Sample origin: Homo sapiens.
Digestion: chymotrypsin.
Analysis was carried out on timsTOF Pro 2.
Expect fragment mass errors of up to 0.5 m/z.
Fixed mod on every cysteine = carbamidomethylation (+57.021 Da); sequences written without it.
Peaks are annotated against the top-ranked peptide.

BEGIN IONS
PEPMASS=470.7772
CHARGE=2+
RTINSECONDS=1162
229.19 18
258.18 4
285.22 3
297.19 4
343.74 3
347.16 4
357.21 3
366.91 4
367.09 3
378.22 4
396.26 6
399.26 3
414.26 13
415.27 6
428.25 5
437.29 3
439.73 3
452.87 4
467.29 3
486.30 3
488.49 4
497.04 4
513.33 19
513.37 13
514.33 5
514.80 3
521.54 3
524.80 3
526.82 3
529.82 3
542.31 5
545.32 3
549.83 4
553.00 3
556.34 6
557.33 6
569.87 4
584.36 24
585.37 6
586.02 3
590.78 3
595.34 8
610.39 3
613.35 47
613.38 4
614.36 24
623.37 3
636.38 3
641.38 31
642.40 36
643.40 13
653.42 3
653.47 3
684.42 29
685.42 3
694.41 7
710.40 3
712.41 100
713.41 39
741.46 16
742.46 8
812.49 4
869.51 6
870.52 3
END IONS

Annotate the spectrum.
229.19 → y2
428.25 → b5
513.33 → y5
556.34 → b6
595.34 → b7-H2O
613.35 → b7
642.40 → y6
643.40 → y6 M+1
684.42 → a8
694.41 → b8-H2O
712.41 → b8
713.41 → b8 M+1
741.46 → y7
742.46 → y7 M+1
812.49 → y8
869.51 → y9
870.52 → y9 M+1

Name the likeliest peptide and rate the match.
- AGAVEKGVPL: 0.99

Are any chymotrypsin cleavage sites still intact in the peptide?
None present.

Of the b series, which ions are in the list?
b5, b6, b7 and b8.

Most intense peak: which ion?
What appears at m/z 712.41 is b8, namely the first 8 residues (AGAVEKGV), charge 1+.

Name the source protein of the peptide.
Alpha-enolase (ENO1, P06733), residues 121 to 130.